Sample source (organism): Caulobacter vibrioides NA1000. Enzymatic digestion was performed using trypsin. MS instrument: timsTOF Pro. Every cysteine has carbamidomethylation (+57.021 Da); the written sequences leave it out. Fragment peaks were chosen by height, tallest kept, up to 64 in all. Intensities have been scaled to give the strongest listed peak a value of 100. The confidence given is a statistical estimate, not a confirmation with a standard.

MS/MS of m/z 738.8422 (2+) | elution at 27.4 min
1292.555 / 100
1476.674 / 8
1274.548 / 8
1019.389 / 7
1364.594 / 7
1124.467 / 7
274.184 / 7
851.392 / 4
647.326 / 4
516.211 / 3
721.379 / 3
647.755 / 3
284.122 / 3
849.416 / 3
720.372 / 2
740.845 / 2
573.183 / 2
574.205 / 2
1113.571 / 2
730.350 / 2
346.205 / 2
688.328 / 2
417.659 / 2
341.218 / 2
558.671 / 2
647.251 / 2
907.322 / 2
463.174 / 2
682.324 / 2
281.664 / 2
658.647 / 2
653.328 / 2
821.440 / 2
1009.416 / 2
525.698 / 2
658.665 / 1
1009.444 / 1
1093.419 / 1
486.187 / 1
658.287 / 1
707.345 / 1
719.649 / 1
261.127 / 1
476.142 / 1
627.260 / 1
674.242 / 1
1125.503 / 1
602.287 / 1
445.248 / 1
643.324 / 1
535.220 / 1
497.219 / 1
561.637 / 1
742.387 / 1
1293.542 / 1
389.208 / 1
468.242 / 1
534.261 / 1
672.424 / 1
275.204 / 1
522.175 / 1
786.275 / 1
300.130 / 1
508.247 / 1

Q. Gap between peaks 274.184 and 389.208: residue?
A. For a gap of 115.024, the match is aspartate (D), with residue mass 115.027.

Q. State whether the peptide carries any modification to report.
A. Yes. To report: deamidation on Q7.

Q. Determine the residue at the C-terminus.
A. That is arginine (R).

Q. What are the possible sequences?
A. LAPADCQ[+0.9840]TMVDVR (prob. 0.99)

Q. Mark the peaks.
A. 274.184 [y2], 389.208 [y3], 720.372 [y6], 849.416 [y7], 1009.444 [y8], 1124.467 [y9], 1292.555 [y11], 468.242 [b5], 602.287 [y5-NH3], 1274.548 [y11-H2O], 1476.674 [precursor], 284.122 [internal PAD], 476.142 [internal ADCQ[+0.9840]], 674.242 [internal PADCQ[+0.9840]T]